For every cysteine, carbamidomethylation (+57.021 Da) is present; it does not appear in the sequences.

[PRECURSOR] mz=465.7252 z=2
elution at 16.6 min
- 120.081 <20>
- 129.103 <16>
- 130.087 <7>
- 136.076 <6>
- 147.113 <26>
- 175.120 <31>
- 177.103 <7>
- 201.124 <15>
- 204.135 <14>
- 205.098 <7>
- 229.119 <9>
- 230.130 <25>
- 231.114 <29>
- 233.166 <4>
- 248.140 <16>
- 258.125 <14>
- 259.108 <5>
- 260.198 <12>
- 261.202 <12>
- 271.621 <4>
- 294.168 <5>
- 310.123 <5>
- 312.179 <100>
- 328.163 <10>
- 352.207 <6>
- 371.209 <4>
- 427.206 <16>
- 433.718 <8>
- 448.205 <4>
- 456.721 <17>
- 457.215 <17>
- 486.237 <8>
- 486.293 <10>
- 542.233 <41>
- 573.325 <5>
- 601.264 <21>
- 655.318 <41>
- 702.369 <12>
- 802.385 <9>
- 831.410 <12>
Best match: QFLDDHR
Chance of being right: 0.99
Could also be: nothing close
Mods: none | Formula: C40H59N13O13 | Calculated mass: 929.4355 Da | Precursor mass error: +0.3 ppm | Matched intensity: 64% | Bonds covered: 6 of 6 | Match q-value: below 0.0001 | Protein: Centrosomal protein of 152 kDa (CEP152, O94986) | Location: 981-987 | Organism: Homo sapiens | Neutral mass: 929.436 Da | Order not shown by the fragments: none
Fragment matches:
Imm-F 120.08
y1 175.12
internal LD-28 201.12
internal LD 229.12
a2 248.14
b2-18 258.13
b2-17 259.11
y4(2+) 271.62
y2-18 294.17
y2 312.18
y5(2+) 328.16
b3-18 371.21
y3 427.21
precursor-18(2+) 456.72
precursor-17(2+) 457.22
b4-18 486.24
y4 542.23
b5-18 601.26
y5 655.32
y6 802.39

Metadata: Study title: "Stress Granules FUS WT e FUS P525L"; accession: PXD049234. The sample was prepared from Homo sapiens. Sample details: material: stress granule immunoprecipitate; genotype: FUS P525L; treatment: anti-GFP pull-down (GFP-G3BP1); stress: sodium arsenite 0.5 mM. Proteins were subjected to digestion with trypsin. Instrument: Orbitrap Exploris 480 (fragmentation by HCD).